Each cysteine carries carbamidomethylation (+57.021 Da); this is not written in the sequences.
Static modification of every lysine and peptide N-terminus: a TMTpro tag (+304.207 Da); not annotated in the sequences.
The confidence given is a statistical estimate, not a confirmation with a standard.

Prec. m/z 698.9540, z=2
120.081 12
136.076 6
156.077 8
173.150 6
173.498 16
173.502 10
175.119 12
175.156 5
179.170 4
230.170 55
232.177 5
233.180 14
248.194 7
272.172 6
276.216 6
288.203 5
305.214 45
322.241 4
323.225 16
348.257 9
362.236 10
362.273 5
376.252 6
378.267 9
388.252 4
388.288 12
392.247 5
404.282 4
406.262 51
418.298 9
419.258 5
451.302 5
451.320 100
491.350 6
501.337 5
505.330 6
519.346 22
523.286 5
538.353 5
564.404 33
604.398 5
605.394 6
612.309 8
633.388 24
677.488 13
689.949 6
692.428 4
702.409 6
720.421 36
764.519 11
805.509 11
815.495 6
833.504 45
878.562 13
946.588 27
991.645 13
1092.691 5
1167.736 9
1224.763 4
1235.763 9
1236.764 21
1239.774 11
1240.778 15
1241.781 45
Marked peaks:
451.32 y1 +K
564.40 y2 +I
677.49 y3 +L
764.52 y4 +S
878.56 y5 +N
991.65 y6 +I
406.26 b1 +T
519.35 b2 +I
633.39 b3 +N
720.42 b4 +S
833.50 b5 +L
946.59 b6 +I
501.34 b2-H2O
702.41 b4-H2O
815.50 b5-H2O
378.27 a1
491.35 a2
605.39 a3
692.43 a4
805.51 a5
689.95 p-H2O++
305.21 whole tag
Ranked matches:
1) TINSLIK | 60%
2) TLNSLIK | 35%

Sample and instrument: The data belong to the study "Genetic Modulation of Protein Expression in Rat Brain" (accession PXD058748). The material is from Rattus norvegicus. Sample details: material: whole brain. The proteins underwent trypsin digestion. For these measurements the instrument was Orbitrap Fusion and fragmentation was done by HCD.